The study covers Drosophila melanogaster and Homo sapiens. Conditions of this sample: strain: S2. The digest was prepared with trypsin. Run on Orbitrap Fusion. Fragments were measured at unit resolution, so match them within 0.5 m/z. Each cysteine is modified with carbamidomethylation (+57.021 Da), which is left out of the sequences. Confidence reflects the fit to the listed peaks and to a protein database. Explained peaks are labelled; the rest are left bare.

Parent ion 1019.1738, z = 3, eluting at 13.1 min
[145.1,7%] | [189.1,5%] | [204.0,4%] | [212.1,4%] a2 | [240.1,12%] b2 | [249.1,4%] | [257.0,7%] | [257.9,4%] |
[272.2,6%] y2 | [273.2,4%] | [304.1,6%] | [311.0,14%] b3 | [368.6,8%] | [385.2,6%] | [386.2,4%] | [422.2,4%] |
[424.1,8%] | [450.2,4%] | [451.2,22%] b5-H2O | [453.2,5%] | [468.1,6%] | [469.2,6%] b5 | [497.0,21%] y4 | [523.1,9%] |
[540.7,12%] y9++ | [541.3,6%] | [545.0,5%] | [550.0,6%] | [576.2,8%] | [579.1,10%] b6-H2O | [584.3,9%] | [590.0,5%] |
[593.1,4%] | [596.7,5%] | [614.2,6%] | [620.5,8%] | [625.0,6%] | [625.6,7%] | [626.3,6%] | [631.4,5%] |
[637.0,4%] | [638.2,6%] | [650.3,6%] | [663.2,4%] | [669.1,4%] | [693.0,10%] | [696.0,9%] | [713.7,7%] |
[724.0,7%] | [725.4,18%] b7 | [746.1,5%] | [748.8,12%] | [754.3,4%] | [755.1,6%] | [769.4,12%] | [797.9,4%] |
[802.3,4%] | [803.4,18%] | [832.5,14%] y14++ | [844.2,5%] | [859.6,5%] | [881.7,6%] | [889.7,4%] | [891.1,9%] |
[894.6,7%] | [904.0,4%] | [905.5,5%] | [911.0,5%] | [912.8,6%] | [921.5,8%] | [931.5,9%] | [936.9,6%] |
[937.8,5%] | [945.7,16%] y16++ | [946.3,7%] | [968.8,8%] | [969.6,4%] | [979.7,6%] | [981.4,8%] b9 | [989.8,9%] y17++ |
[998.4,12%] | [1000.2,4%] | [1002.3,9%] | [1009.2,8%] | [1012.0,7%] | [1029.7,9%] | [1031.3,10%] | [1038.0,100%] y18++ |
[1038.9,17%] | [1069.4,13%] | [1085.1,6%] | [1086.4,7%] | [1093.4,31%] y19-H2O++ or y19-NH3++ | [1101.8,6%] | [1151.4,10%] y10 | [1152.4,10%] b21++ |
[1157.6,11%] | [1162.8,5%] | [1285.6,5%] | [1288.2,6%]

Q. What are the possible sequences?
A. (-17.03)-QQAGTQQQQPSQVQQQQAAQQQQPKPR, 99%

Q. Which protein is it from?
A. Fragile X messenger ribonucleoprotein 1 homolog (Fmr1, Q9NFU0, Drosophila melanogaster), residues 625 to 651.